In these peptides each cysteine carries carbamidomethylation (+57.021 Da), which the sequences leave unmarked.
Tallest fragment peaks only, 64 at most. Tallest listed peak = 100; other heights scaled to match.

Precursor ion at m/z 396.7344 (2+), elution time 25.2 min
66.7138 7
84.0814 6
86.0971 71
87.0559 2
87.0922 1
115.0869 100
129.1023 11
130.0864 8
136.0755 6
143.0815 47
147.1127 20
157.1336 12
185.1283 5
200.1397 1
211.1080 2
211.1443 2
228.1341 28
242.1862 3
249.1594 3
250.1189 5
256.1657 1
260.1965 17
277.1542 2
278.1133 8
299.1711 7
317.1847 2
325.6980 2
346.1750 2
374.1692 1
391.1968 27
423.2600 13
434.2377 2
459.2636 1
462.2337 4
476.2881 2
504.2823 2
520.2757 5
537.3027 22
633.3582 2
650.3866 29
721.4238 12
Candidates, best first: {"AALNYLK": 0.99}
Mods: none | Monoisotopic mass: 791.4541 Da | Precursor mass error: +0.1 ppm | Bonds covered: 6 of 6 | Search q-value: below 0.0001 | From protein: Glutamine synthetase (glnA, A0A0H3C9D7) | Stretches of unproven order: none
Fragment ions:
* 147.11 = y1
* 260.20 = y2
* 423.26 = y3
* 537.30 = y4
* 650.39 = y5
* 325.70 = y5++
* 721.42 = y6
* 143.08 = b2
* 256.17 = b3
* 129.10 = y1-H2O
* 130.09 = y1-NH3
* 242.19 = y2-H2O
* 520.28 = y4-NH3
* 633.36 = y5-NH3
* 317.18 = y5-NH3++
* 115.09 = a2
* 157.13 = int AL-CO
* 185.13 = int AL
* 200.14 = int LN-CO
* 228.13 = int LN
* 249.16 = int YL-CO
* 250.12 = int NY-CO
* 277.15 = int YL
* 278.11 = int NY
* 299.17 = int ALN
* 391.20 = int LNY
* 462.23 = int ALNY
* 504.28 = int LNYL
* 84.08 = imm. K-NH3
* 86.10 = imm. L/I
* 87.06 = imm. N
* 136.08 = imm. Y

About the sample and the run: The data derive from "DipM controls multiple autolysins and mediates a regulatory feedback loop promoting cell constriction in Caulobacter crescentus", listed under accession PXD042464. Taxonomy: Caulobacter vibrioides. The sample: strain: NA1000 derivative; material: cells; extract: anti-FLAG co-immunoprecipitation after formaldehyde crosslinking. Proteolysis was carried out with trypsin. Acquisition: HCD on Q Exactive Plus.